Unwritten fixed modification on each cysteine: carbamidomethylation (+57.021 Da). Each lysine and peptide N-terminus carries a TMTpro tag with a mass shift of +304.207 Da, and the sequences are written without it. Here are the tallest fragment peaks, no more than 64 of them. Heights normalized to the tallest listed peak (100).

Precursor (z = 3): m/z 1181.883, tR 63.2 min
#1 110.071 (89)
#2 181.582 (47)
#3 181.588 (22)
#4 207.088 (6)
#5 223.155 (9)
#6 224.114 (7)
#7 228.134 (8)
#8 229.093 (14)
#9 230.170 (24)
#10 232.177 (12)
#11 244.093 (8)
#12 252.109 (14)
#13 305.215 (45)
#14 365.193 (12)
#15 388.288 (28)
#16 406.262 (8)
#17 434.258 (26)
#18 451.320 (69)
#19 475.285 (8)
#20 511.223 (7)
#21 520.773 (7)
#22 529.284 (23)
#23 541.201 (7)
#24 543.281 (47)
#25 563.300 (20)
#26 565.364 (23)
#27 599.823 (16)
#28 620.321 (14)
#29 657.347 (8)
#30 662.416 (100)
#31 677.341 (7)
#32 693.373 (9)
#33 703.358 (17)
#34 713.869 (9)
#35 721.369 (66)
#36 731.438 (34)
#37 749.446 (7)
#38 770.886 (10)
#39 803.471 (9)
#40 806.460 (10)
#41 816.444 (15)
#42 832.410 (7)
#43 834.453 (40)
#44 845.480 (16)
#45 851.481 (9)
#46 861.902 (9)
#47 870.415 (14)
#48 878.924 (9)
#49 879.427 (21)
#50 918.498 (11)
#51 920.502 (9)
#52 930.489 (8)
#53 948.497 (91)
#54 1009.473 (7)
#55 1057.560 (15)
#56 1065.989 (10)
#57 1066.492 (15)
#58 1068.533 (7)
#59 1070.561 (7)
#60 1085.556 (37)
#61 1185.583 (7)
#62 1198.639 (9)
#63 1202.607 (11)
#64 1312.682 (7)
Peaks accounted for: 451.320 y1 +K | 565.364 y2 +N | 662.416 y3 +P | 434.258 b1 +E | 563.300 b2 +E | 620.321 b3 +G | 721.369 b4 +T | 834.453 b5 +I | 948.497 b6 +N | 1085.556 b7 +H | 543.281 b7++ | 1198.639 b8 +I | 599.823 b8++ | 1312.682 b9 +N | 713.869 b10++ +N | 770.886 b11++ +N | 878.924 b13++ +TD | 1065.989 b16++ +MEN | 731.438 y4-H3PO4 | 845.480 y5-H3PO4 | 1202.607 y8-H3PO4 | 703.358 b4-H2O | 816.444 b5-H2O | 930.489 b6-H2O | 1068.533 b7-NH3 | 870.415 b13-NH3++ | 406.262 a1 | 693.373 a4 | 806.460 a5 | 920.502 a6 | 1057.560 a7 | 224.114 int NH-CO | 228.134 int IN | 229.093 int NN | 244.093 int EN | 252.109 int NH | 365.193 int INH | 110.071 H immonium | 305.215 intact tag | 1066.492 b16++ M+1
Ranking:
  EEGTINHINNNTDMENINENNS[Phospho]PNK, 99%
Monoisotopic mass: 3542.6230 Da | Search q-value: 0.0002 | Protein match: Uncharacterized protein (PF3D7_1032700, Q8IJ80) | Location: 130-154 | Neutral mass: 3542.627 Da | Order not shown by the fragments: T12-D13, M14-N16, I17-S22

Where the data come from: The biological material was derived from Plasmodium falciparum 3D7. Sample conditions: strain: 3D7; material: schizonts; treatment: compound 2 for 2 h then washout for 15 min; extract: phosphopeptides (SMOAC TiO2 and Fe-NTA), high pH reversed-phase fraction; tmt mix: PKG-GFP control, pkg T695A and pkg T695E lines (rapamycin treated), 3 biological x 2 technical replicates; fraction: 4. Digestion: trypsin. Fragment spectra were generated by HCD and measured on Orbitrap Eclipse.